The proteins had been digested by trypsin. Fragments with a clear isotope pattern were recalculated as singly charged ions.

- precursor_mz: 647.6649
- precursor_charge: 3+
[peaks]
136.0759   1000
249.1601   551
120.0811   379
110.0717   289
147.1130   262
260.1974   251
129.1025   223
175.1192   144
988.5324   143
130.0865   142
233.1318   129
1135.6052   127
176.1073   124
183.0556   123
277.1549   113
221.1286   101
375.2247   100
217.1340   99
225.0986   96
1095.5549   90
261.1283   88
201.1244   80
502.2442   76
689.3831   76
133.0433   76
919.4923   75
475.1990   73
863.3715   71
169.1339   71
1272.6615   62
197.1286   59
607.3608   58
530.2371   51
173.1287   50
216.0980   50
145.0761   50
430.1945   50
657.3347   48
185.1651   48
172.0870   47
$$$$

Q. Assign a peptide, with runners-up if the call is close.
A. {"LYSAFSHFGEITNVDLK": "99%"}

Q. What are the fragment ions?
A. Imm-H 110.07; Imm-F 120.08; y1-H2O 129.10; y1-NH3 130.09; Imm-Y 136.08; y1 147.11; internal-TN 216.10; internal-SH 225.10; a2 249.16; y2 260.20; b2 277.15; y3 375.22; internal-TNVD 430.19; y6 689.38; y9 988.53; y10 1135.61; y11 1272.66

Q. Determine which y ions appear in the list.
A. y1, y2, y3, y6, y9, y10 and y11.

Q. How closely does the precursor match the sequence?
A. A theoretical m/z of 647.6633 puts the error at +2.5 ppm.

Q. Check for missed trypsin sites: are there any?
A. No, none.

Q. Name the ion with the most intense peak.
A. Identity of m/z 136.0759: Imm-Y - the immonium ion of tyrosine.